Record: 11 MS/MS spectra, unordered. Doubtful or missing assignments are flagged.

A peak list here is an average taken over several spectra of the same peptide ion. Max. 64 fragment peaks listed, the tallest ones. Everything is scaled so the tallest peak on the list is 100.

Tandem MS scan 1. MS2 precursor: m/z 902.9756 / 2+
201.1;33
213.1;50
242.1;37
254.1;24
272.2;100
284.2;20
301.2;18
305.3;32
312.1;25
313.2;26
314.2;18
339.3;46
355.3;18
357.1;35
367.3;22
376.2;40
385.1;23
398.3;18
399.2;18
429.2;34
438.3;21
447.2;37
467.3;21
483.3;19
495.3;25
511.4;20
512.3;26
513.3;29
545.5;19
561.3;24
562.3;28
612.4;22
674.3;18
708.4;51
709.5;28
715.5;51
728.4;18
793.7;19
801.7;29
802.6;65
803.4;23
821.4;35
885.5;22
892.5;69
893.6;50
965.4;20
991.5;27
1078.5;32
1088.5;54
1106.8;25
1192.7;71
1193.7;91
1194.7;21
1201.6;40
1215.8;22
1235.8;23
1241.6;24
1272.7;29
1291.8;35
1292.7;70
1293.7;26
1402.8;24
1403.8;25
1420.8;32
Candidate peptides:
1. EAAIQVSN[Deamidated]VAIFNAATGK (high)
Modified residues: deamidation on N8 | Share of listed intensity explained: 47% | Backbone bonds with an ion: 14 of 17 | Source protein: Large ribosomal subunit protein uL24 (rplX, P60624)
Peak assignments:
m/z 201.1: b2
m/z 254.1: b3-18
m/z 272.2: b3
m/z 305.3: y3
m/z 367.3: b4-18
m/z 376.2: y4
m/z 447.2: y5
m/z 495.3: b5-18
m/z 513.3: b5
m/z 561.3: y6
m/z 612.4: b6
m/z 708.4: y7
m/z 709.5: y7 13C
m/z 821.4: y8
m/z 885.5: a9
m/z 892.5: y9
m/z 893.6: y9 13C
m/z 991.5: y10
m/z 1106.8: y11
m/z 1193.7: y12
m/z 1194.7: y12 13C
m/z 1292.7: y13
m/z 1293.7: y13 13C
m/z 1402.8: y14-18
m/z 1403.8: y14-17
m/z 1420.8: y14

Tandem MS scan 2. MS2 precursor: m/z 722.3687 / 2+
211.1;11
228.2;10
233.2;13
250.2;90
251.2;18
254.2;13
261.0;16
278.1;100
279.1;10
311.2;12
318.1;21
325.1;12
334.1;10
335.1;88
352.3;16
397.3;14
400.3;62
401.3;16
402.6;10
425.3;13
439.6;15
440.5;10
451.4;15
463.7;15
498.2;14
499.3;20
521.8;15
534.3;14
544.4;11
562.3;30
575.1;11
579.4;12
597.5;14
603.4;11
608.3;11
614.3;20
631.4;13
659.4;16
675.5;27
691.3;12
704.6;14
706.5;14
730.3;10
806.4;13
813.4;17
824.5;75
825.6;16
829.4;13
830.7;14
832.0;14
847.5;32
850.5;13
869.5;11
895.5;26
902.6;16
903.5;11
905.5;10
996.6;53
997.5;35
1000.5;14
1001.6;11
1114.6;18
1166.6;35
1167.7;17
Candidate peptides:
1. NYGITAPIDVHLM (high)
Modified residues: none | Share of listed intensity explained: 53% | Backbone bonds with an ion: 8 of 12 | Source protein: Ribulose-phosphate 3-epimerase (rpe, P0AG07)
Peak assignments:
m/z 250.2: a2
m/z 261.0: b2-17
m/z 278.1: b2
m/z 318.1: b3-17
m/z 335.1: b3
m/z 400.3: y3
m/z 401.3: y3 13C
m/z 499.3: y4
m/z 603.4: b6-17
m/z 614.3: y5
m/z 813.4: b8-17
m/z 824.5: y7
m/z 825.6: y7 13C
m/z 895.5: y8
m/z 996.6: y9
m/z 997.5: y9 13C
m/z 1166.6: y11
m/z 1167.7: y11 13C

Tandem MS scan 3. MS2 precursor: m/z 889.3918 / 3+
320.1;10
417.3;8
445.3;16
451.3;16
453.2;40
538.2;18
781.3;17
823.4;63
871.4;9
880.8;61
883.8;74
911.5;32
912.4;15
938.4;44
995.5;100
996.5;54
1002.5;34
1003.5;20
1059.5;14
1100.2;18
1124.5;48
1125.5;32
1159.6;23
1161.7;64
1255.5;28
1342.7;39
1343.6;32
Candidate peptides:
1. QPQDIDTMFTFSMEGN[Deamidated]NQPTAHR (medium)
2. QPQDIDTMFTFSMEGNN[Deamidated]QPTAHR (very low)
Source protein: NADH-quinone oxidoreductase subunit G (nuoG, P33602)
Peak assignments for the leading candidate:
m/z 451.3: b4-18
m/z 781.3: b7-17
m/z 823.4: y7
m/z 883.8: p-18(3+)
m/z 938.4: y8
m/z 995.5: y9
m/z 996.5: y9 13C
m/z 1059.5: b9-17
m/z 1124.5: y10
m/z 1125.5: y10 13C
m/z 1159.6: b10-18
m/z 1255.5: y11
m/z 1342.7: y12
m/z 1343.6: y12 13C

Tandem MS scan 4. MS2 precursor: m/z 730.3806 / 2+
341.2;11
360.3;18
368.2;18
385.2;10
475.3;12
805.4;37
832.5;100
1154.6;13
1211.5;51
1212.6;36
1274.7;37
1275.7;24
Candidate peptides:
1. GQSLQDPFLN[Deamidated]ALR (low)
Peak assignments:
m/z 341.2: y3-18
m/z 368.2: b4-18
m/z 1154.6: b11-18
m/z 1274.7: y11
m/z 1275.7: y11 13C

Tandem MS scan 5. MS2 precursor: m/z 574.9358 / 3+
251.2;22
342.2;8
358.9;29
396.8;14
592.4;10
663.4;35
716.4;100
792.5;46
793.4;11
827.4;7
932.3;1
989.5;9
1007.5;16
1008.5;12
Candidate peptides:
1. LHPEDAESQPLTDDR (fairly high)
Modified residues: none | Share of listed intensity explained: 97% | Backbone bonds with an ion: 5 of 14 | Source protein: Deoxyguanosinetriphosphate triphosphohydrolase (dgt, P15723)
Peak assignments:
m/z 251.2: b2
m/z 358.9: y6(2+)
m/z 396.8: b7(2+)
m/z 592.4: b5
m/z 663.4: b6
m/z 716.4: y6
m/z 792.5: b7
m/z 793.4: b7 13C
m/z 827.4: y7-17
m/z 989.5: b9-18
m/z 1007.5: b9
m/z 1008.5: b9 13C

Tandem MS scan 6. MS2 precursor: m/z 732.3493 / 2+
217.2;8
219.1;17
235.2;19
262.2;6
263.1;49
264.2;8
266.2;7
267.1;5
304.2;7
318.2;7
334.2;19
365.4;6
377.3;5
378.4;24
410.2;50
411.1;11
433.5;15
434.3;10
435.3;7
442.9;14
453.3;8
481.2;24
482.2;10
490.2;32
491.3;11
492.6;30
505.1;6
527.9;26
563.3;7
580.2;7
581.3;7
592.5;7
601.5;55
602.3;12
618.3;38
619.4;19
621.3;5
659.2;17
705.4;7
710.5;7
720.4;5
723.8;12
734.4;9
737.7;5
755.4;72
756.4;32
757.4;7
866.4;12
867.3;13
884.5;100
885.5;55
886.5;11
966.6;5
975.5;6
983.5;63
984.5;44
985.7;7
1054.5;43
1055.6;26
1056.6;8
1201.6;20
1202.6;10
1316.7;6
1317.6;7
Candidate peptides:
1. FDFAVEHQSVER (high)
Modified residues: none | Share of listed intensity explained: 79% | Backbone bonds with an ion: 9 of 11 | Source protein: ATP synthase subunit delta (atpH, P0ABA4)
Peak assignments:
m/z 235.2: a2
m/z 263.1: b2
m/z 304.2: y2
m/z 378.4: y6(2+)
m/z 410.2: b3
m/z 411.1: b3 13C
m/z 442.9: y7(2+)
m/z 481.2: b4
m/z 482.2: b4 13C
m/z 490.2: y4
m/z 491.3: y4 13C
m/z 492.6: y8(2+)
m/z 527.9: y9(2+)
m/z 563.3: b5-17
m/z 580.2: b5
m/z 592.5: y10-18(2+)
m/z 601.5: y10(2+)
m/z 618.3: y5
m/z 619.4: y5 13C
m/z 659.2: y11(2+)
m/z 755.4: y6
m/z 756.4: y6 13C
m/z 866.4: y7-18
m/z 867.3: y7-17
m/z 884.5: y7
m/z 885.5: y7 13C
m/z 966.6: y8-17
m/z 983.5: y8
m/z 984.5: y8 13C
m/z 1054.5: y9
m/z 1055.6: y9 13C
m/z 1201.6: y10
m/z 1202.6: y10 13C
m/z 1316.7: y11

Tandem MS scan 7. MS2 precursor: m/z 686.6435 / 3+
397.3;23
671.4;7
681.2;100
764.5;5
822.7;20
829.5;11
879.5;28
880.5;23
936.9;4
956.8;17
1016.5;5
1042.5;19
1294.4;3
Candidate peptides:
1. KGNTSLYDHNNNTSDYSK (fairly high)
Modified residues: none | Share of listed intensity explained: 51% | Backbone bonds with an ion: 6 of 17 | Source protein: Protease 7 (ompT, P09169)
Peak assignments:
m/z 397.3: y3
m/z 764.5: b7
m/z 822.7: b15-18(2+)
m/z 829.5: y14(2+)
m/z 879.5: b8
m/z 936.9: y16(2+)
m/z 956.8: b17(2+) or y17-18(2+)
m/z 1016.5: b9
m/z 1042.5: y9
m/z 1294.4: y11

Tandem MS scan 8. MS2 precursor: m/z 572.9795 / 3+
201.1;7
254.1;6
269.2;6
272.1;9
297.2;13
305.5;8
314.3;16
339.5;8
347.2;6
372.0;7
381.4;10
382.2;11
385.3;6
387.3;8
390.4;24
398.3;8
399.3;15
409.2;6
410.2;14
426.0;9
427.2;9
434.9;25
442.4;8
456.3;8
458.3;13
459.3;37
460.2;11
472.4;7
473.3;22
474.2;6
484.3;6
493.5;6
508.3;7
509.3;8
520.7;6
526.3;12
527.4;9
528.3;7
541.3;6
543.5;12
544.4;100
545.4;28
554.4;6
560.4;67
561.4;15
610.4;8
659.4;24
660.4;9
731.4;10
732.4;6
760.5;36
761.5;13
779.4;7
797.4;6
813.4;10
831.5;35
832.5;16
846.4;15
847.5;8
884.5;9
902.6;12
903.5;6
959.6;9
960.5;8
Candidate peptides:
1. QGGALVTSTAATVTGINR (high)
Modified residues: none | Share of listed intensity explained: 50% | Backbone bonds with an ion: 9 of 17 | Source protein: Antigen 43 (flu, P39180)
Peak assignments:
m/z 272.1: y2-17
m/z 297.2: b4-17
m/z 314.3: b4
m/z 385.3: y3-17
m/z 399.3: b9-18(2+) or a5
m/z 409.2: b5-18
m/z 410.2: b5-17
m/z 427.2: b5
m/z 434.9: b10-18(2+)
m/z 442.4: y4-17
m/z 459.3: y4
m/z 460.2: y4 13C
m/z 508.3: b6-18
m/z 509.3: b6-17
m/z 526.3: b6
m/z 560.4: y5
m/z 561.4: y5 13C
m/z 610.4: b7-17
m/z 659.4: y6
m/z 660.4: y6 13C
m/z 760.5: y7
m/z 761.5: y7 13C
m/z 831.5: y8
m/z 832.5: y8 13C
m/z 884.5: y9-18
m/z 902.6: y9
m/z 903.5: y9 13C

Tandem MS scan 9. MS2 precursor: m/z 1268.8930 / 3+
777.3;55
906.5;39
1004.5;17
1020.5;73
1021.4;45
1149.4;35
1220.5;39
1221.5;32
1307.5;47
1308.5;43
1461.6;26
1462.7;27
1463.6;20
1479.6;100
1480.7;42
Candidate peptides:
1. GETQVTDQLTGYGQWEYQIQGN[Deamidated]SAENENNSWTR (low)
2. GETQVTDQLTGYGQWEYQIQGNSAEN[Deamidated]ENNSWTR (very low)
Peak assignments for the leading candidate:
m/z 777.3: y6
m/z 906.5: y7
m/z 1020.5: y8
m/z 1021.4: y8 13C
m/z 1149.4: y9
m/z 1220.5: y10
m/z 1221.5: y10 13C
m/z 1307.5: y11
m/z 1308.5: y11 13C
m/z 1461.6: y13-18 or b14-17
m/z 1462.7: y13-17
m/z 1463.6: y13-17 13C
m/z 1479.6: y13
m/z 1480.7: y13 13C

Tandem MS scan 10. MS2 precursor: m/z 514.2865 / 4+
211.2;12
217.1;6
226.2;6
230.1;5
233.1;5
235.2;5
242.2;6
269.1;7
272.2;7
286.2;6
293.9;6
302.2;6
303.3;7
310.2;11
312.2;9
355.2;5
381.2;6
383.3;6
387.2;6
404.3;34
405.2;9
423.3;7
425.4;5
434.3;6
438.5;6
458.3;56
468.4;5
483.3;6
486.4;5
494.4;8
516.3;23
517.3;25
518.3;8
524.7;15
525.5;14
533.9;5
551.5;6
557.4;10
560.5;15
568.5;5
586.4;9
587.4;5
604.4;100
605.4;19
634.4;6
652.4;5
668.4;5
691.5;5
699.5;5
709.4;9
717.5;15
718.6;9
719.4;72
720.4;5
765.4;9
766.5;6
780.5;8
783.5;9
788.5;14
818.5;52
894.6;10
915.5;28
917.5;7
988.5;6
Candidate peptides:
1. IPVIAGTGANATAEAISLTQR (high)
Modified residues: none | Share of listed intensity explained: 48% | Backbone bonds with an ion: 18 of 20 | Source protein: 4-hydroxy-tetrahydrodipicolinate synthase (dapA, P0A6L2)
Peak assignments:
m/z 211.2: b2
m/z 286.2: y2-17
m/z 303.3: y2
m/z 310.2: b3
m/z 387.2: y3-17
m/z 404.3: y3
m/z 405.2: y3 13C
m/z 423.3: b4
m/z 483.3: b11(2+)
m/z 494.4: b5
m/z 517.3: y4
m/z 518.3: y4 13C
m/z 524.7: b12-18(2+)
m/z 533.9: b12(2+)
m/z 551.5: b6
m/z 560.5: b13-18(2+)
m/z 586.4: y5-18
m/z 604.4: y5
m/z 605.4: y5 13C
m/z 652.4: b7
m/z 691.5: b8-18
m/z 699.5: y6-18
m/z 709.4: b8
m/z 717.5: y6
m/z 780.5: b9
m/z 788.5: y7
m/z 894.6: b10
m/z 917.5: y8
m/z 988.5: y9

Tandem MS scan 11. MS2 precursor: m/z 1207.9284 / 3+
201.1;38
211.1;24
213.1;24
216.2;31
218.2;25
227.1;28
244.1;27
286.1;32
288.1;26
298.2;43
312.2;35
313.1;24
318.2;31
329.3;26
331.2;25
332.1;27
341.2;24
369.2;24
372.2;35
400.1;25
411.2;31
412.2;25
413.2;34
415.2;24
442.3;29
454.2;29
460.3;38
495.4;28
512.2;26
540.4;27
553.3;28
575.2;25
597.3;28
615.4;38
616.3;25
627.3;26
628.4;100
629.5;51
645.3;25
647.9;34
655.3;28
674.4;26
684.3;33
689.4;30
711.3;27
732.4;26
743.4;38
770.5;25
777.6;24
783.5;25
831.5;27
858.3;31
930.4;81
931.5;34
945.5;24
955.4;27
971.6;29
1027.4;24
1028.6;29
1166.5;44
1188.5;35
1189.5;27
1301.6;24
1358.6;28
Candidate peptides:
1. KQDPSGAFVWTTYAALQSLQAGLN[Deamidated]QSDDPAEIAK (fairly high)
Modified residues: deamidation on N24 | Share of listed intensity explained: 36% | Backbone bonds with an ion: 14 of 33 | Source protein: Leu/Ile/Val-binding protein (livJ, P0AD96)
Peak assignments:
m/z 201.1: y2-17
m/z 218.2: y2
m/z 331.2: y3
m/z 372.2: b3
m/z 442.3: y4-18
m/z 460.3: y4
m/z 628.4: y6
m/z 629.5: y6 13C
m/z 684.3: b7
m/z 743.4: y7
m/z 831.5: b8
m/z 858.3: y8
m/z 930.4: b9
m/z 931.5: b9 13C
m/z 945.5: y9
m/z 1188.5: y11
m/z 1189.5: y11 13C
m/z 1301.6: y12
m/z 1358.6: y13

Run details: The sample analysed here came from Escherichia coli. Which fragmentation method? HCD. Fragment m/z values are accurate only to about 0.5.